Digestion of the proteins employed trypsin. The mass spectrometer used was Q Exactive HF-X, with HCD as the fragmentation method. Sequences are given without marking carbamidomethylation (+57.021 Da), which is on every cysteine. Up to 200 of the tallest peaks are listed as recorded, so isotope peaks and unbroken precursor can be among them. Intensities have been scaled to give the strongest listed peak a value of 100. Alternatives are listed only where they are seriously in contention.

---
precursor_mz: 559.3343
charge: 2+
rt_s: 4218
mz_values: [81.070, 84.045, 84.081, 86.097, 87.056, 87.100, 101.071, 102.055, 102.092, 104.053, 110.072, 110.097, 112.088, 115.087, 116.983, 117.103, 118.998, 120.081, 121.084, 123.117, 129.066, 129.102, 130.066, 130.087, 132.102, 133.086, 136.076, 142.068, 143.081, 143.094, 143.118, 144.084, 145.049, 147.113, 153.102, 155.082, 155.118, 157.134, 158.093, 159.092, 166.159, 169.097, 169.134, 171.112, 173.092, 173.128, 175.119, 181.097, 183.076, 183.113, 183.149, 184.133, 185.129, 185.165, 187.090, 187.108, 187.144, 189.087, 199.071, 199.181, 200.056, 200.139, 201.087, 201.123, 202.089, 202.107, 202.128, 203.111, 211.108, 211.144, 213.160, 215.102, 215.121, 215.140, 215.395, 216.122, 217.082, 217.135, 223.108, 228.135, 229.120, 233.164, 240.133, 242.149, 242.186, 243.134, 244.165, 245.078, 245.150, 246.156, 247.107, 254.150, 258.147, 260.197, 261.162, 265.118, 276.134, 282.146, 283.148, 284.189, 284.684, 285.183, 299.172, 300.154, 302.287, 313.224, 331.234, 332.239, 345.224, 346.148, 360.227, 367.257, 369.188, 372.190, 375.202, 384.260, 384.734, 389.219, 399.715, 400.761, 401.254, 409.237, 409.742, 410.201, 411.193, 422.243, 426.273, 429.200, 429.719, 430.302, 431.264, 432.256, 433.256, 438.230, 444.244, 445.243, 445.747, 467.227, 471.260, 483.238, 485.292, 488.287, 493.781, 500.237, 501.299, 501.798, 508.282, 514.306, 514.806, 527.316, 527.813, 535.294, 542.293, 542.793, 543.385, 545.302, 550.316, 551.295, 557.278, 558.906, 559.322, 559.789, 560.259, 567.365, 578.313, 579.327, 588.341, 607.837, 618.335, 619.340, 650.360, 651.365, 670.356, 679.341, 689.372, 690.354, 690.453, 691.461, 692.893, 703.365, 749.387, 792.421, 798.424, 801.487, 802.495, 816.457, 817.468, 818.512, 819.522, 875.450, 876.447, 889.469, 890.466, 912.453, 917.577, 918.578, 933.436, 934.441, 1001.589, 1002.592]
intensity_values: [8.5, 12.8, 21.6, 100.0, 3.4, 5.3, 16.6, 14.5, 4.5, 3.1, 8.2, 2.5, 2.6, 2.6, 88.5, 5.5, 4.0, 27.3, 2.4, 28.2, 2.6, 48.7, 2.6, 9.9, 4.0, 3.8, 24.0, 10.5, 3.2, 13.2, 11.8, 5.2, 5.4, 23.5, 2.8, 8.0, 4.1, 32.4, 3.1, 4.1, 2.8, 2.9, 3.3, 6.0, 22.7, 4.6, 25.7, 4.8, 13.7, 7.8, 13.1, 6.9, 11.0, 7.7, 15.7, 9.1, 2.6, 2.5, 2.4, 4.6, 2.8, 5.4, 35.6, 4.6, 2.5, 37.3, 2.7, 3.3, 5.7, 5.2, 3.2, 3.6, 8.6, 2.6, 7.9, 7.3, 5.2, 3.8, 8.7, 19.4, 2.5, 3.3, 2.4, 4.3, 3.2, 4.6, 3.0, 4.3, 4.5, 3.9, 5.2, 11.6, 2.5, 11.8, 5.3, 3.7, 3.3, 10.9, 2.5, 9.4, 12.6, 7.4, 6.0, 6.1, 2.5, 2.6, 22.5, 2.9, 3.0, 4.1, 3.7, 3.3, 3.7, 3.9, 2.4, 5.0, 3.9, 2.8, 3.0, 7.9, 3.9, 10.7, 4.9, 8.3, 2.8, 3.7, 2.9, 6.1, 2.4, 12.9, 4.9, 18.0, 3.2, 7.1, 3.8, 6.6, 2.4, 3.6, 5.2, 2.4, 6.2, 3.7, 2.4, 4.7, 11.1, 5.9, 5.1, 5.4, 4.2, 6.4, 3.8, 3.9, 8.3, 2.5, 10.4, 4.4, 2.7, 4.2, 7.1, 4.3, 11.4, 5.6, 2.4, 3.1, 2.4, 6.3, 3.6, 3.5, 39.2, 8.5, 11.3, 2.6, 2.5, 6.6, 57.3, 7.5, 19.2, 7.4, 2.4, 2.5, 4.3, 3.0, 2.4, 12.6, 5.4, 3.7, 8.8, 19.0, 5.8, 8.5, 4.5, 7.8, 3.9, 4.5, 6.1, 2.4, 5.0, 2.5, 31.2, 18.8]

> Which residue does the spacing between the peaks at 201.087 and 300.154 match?
Between the peaks lies a gap of 99.067, matching valine (V), for which the residue mass is 99.068.

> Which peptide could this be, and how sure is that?
1. EAVQFLVAIK, 0.99

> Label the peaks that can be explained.
86.097,imm(L/I)
129.102,y1-H2O+
201.087,b2+
120.081,imm(F)
147.113,y1+
173.092,a2+
331.234,y3+
84.081,imm(K-NH3)
690.453,y6+
818.512,y7+
101.071,imm(Q)
102.055,a1+
183.076,b2-H2O+
430.302,y4+
84.045,imm(E-H2O)
801.487,y7-NH3+
260.197,y2+
282.146,b3-H2O+
543.385,y5+
130.087,y1-NH3+
410.201,b4-H2O+
691.461,y6+ isotope
300.154,b3+
917.577,y8+
299.172,int(AVQ)
819.522,y7+ isotope
802.495,y7-NH3+ isotope
87.100,imm(L/I) isotope
431.264,int(FLVA)
488.287,int(VQFL)
360.227,int(FLV)
242.186,y2-H2O+
332.239,y3+ isotope
389.219,int(QFL)
313.224,y3-H2O+
670.356,b6-H2O+
283.148,b3-H2O+ isotope
202.089,b2+ isotope
375.202,int(VQF)
121.084,imm(F) isotope
918.578,y8+ isotope

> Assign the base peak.
Peak m/z 86.097 -> imm(L/I): the immonium ion of leucine or isoleucine.

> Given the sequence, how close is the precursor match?
Since the calculated m/z is 559.3344, the error works out to -0.2 ppm.

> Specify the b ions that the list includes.
b2 and b3.

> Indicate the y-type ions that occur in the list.
y1, y2, y3, y4, y5, y6, y7 and y8.